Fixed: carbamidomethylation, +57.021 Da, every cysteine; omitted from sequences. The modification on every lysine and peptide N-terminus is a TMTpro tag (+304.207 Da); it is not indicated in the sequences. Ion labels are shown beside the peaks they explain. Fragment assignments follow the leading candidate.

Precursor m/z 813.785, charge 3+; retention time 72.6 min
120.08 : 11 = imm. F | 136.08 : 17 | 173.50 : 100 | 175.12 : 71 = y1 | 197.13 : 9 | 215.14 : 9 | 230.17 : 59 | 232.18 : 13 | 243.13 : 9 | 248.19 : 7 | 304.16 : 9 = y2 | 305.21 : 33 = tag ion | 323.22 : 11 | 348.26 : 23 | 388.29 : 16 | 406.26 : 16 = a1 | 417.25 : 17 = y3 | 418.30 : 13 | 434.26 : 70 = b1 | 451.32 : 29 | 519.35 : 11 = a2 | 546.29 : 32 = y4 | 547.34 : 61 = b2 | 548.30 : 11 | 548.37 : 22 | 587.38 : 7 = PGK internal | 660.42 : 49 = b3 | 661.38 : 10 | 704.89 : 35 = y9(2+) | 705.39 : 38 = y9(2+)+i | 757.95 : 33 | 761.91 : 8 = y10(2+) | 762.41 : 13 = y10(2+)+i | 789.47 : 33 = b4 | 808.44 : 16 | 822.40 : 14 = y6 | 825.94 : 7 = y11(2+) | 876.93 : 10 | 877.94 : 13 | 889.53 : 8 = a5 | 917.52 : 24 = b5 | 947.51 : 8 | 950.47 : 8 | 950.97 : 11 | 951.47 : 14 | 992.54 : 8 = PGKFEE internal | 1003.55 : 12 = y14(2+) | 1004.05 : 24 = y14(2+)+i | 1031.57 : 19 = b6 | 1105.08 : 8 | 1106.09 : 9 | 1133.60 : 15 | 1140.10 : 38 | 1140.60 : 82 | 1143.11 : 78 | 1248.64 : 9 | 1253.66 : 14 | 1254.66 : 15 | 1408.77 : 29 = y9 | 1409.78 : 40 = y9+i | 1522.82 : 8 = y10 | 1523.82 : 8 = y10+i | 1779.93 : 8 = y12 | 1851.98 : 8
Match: ELLEQNPGKFEELER
ID confidence: secure
Modifications: only the fixed ones
Explained intensity: 49%
Backbone bonds with an ion: 11 of 14
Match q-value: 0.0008
Neutral mass: 2438.333 Da
Residues the ladder does not order: P7-K9, F10-E11

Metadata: The sample under study is from Rattus norvegicus. The sample: material: whole brain. Enzyme: trypsin. Instrument: Orbitrap Fusion, HCD.